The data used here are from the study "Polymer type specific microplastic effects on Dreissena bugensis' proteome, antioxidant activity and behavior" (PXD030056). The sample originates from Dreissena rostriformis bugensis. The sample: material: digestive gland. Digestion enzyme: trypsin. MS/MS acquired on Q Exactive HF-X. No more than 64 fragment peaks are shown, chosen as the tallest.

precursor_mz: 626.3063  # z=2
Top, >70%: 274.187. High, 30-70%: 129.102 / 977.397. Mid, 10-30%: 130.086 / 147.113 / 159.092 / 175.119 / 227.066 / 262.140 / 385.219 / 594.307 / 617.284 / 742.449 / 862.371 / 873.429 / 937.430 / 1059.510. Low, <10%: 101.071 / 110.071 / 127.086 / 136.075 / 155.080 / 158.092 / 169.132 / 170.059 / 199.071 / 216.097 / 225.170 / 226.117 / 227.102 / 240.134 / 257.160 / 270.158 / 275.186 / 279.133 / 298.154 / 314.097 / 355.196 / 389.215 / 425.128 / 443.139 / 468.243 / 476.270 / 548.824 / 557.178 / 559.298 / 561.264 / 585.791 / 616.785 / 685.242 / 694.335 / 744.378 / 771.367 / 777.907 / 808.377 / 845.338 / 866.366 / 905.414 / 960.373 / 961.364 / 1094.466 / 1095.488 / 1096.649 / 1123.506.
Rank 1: unknown